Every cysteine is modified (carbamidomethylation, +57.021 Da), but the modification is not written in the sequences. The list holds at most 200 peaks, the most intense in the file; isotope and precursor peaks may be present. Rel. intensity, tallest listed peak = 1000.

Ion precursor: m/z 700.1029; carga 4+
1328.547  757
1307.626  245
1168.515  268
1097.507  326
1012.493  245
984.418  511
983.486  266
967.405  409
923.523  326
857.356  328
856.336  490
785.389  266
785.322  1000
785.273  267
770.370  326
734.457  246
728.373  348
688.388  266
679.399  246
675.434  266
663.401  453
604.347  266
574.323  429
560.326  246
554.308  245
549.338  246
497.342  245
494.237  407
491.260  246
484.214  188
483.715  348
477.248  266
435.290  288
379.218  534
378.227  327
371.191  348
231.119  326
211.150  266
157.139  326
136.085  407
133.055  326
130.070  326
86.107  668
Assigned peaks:
- y4, 494.24
- y6 +CM, 785.32
- y7 +A, 856.34
- y8 +Q, 984.42
- y9 +L, 1097.51
- y10 +A, 1168.52
- y11 +C, 1328.55
Sequence: ALGAIVYITEIDPICALQACMDGFR
Match confidence: 0.90
Calculated mass: 2796.3649 Da; Explained intensity: 25%; Backbone bonds with an ion: 7 of 24; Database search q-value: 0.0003; Taxon: Homo sapiens; Residues the ladder does not order: A1-I14, C20-M21, D22-R25

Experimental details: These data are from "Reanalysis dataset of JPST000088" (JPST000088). The origin of the sample is Homo sapiens. Proteins were subjected to digestion with trypsin. Instrument of acquisition: TripleTOF 5600.